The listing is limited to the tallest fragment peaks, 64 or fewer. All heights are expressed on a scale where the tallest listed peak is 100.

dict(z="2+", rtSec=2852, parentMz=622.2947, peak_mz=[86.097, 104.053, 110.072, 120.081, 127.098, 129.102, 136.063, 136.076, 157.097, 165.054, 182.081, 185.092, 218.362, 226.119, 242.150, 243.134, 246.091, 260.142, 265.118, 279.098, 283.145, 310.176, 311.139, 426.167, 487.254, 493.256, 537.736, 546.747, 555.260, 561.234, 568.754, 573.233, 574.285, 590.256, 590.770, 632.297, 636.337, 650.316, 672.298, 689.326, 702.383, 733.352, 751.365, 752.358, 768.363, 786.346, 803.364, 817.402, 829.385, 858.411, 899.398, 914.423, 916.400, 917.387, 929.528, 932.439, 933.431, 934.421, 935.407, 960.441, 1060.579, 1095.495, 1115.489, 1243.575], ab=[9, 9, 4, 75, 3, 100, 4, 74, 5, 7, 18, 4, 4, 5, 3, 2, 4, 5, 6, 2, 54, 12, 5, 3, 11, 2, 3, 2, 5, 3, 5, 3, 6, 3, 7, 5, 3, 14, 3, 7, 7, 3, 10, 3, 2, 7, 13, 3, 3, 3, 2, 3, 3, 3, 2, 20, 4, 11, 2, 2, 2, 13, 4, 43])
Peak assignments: y1 at 182.081, y2 at 310.176, y4 at 555.260, y6 at 768.363, y7 at 899.398, y9 at 1115.489, b5 at 590.256, b6 at 689.326, b7 at 803.364, b8 at 934.421, b5-NH3 at 573.233, b6-NH3 at 672.298, b7-NH3 at 786.346, b8-H2O at 916.400, b8-NH3 at 917.387, parent at 1243.575, immonium M at 104.053, immonium Y at 136.076
Potential peptides:
* KSEMNVNMKY (confidence 0.99)
Formula: C52H86N14O17S2
Calculated mass: 1242.5737 Da
Intensity explained: 33%
Backbone bonds with an ion: 8 of 9
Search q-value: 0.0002
Source protein: Hepatocyte growth factor receptor (MET, P08581)
Location: 32-41
Likely co-fragmented peptide: FYDDKKYTY, 2+, precursor 621.79. Ions: b2 at 311.139, b3 at 426.167, y4 at 574.285, y5 at 702.383, y6 at 817.402, y7 at 932.439, b7 at 960.441, y8 at 1095.495

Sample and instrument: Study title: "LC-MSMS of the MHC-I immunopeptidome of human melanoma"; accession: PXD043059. In terms of species, the sample is from Homo sapiens. The sample: extract: MHC class I immunoprecipitated peptides. Digestion protocol: none (no protease). The mass spectrometer used for acquisition was orbitrap.